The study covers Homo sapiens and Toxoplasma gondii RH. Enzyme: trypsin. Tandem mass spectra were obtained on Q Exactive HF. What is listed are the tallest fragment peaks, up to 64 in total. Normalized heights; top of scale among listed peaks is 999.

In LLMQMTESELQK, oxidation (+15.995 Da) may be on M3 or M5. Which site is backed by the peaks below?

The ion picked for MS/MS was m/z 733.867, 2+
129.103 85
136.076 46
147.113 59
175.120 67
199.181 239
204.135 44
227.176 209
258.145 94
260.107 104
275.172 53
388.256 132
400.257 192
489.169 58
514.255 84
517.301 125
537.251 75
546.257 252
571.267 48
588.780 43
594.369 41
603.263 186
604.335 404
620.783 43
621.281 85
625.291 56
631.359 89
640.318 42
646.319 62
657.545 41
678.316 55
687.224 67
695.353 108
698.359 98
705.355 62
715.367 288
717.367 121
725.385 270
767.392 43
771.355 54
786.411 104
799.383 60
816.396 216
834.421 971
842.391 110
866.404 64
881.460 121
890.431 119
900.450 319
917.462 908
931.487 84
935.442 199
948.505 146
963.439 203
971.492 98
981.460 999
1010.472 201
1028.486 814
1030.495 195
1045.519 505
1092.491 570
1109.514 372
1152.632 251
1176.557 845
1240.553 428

Position of the modification: M5. Written out: LLMQM[Oxidation]TESELQK. The observation of y(8) at 981.460 and y(9) at 1109.514 is consistent with M5 and inconsistent with M3.

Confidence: confident
Annotation: 129.103 y(1)-H2O, 147.113 y(1), 199.181 a(2), 227.176 b(2), 258.145 y(2)-NH3, 260.107 internal MQ, 275.172 y(2), 388.256 y(3), 517.301 y(4), 546.257 y(9)-H2O²⁺, 588.780 y(10)-CH4SO²⁺, 604.335 y(5), 620.783 y(10)²⁺, 715.367 y(6)-H2O, 834.421 y(7), 917.462 y(8)-CH4SO, 963.439 y(8)-H2O, 981.460 y(8), 1045.519 y(9)-CH4SO, 1092.491 y(9)-NH3, 1109.514 y(9), 1176.557 y(10)-CH4SO, 1240.553 y(10)